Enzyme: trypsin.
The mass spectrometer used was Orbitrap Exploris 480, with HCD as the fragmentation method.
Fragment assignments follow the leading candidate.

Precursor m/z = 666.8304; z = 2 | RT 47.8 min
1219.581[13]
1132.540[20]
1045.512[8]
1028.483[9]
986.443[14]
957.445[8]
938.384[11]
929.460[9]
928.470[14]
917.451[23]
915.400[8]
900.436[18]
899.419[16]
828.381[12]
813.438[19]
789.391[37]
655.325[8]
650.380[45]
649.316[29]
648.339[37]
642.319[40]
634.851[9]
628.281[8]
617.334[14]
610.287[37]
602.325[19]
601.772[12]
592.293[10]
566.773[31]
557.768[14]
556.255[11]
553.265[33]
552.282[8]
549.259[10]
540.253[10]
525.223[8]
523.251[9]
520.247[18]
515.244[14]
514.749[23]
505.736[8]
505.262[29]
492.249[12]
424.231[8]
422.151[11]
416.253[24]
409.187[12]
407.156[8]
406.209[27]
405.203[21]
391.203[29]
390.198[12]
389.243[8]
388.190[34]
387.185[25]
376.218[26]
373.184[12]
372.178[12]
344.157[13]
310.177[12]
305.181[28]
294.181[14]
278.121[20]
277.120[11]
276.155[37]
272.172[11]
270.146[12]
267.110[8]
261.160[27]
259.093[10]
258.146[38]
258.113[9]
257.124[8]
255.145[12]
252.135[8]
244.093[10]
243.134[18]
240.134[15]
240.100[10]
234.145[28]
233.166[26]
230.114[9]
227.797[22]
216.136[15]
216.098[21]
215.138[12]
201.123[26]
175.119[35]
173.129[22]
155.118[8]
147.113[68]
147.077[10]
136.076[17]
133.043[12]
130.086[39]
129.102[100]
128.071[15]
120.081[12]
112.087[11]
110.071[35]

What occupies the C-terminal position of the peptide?
That is lysine (K).

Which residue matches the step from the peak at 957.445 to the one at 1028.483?
The peaks are 71.038 apart, matching alanine (A) with residue mass 71.037.

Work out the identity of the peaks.
y1 at 147.113; y2 at 234.145; y3 at 305.181; y4 at 376.218; y5 at 505.262; y6 at 642.319; y7 at 789.391; y8 at 917.451; y9 at 1045.512; y9 2+ at 523.251; y10 at 1132.540; y10 2+ at 566.773; y11 at 1219.581; y11 2+ at 610.287; b2 at 201.123; b8 at 957.445; b9 at 1028.483; b9 2+ at 514.749; y1-H2O at 129.102; y1-NH3 at 130.086; y2-H2O at 216.136; y8-NH3 at 900.436; y10-H2O 2+ at 557.768; y11-NH3 2+ at 601.772; b3-H2O at 270.146; b9-H2O 2+ at 505.736; a2 at 173.129; internal-AAS at 230.114; internal-SQQ at 344.157; H immonium at 110.071; F immonium at 120.081

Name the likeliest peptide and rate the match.
LSSQQFHEAASK - confident

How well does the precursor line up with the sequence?
Calculation gives m/z 666.8308, hence an error of -0.5 ppm.